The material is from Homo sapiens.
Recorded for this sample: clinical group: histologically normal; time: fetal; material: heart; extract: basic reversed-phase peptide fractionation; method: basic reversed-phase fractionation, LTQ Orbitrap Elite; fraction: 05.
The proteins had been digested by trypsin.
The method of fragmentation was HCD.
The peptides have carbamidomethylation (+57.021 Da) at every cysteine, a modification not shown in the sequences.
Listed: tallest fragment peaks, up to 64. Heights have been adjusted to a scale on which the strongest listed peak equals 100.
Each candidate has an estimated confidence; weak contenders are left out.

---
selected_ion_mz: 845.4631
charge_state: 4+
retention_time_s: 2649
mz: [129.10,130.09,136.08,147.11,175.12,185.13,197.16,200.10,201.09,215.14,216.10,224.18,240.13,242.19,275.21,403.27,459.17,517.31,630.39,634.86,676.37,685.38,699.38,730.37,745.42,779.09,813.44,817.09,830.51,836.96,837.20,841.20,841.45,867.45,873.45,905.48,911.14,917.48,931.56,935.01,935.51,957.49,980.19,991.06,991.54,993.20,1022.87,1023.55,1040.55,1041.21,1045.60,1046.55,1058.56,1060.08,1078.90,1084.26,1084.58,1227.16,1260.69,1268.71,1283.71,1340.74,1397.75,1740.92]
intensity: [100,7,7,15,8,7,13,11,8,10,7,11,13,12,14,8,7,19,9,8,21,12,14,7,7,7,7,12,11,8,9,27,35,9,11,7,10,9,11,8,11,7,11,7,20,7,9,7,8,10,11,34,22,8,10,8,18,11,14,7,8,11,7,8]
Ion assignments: 129.10 y1-18; 841.45 p-17^4 13C; 1046.55 y27^3; 841.20 p-17^4; 991.54 b17^2; 517.31 y4; 147.11 y1; 699.38 y12^2; 1260.69 y11; 275.21 y2; 242.19 b2; 931.56 y8; 935.51 b16^2 13C; 224.18 b2-18; 830.51 y7; 1045.60 y9; 1227.16 y21^2; 630.39 y5; 1022.87 y26^3; 1084.26 y28^3; 935.01 b16^2; 1060.08 b18^2; 403.27 y3; 1283.71 y22^2; 1397.75 y12; 813.44 b7; 130.09 y1-17; 459.17 AEQ[Deamidated]E internal
Proposed sequence: KLAEQ[Deamidated]ELIETSERVQLLHSQNTSLINQKK [firm, 99%]
Chemical formula: C145H248N42O50
Calculated monoisotopic mass: 3377.8154 Da
Backbone bonds with an ion: 16 of 28
Neutral mass: 3377.823 Da
Residues the ladder does not order: E4-L7, E9-L16, S19-Q20, S23-L24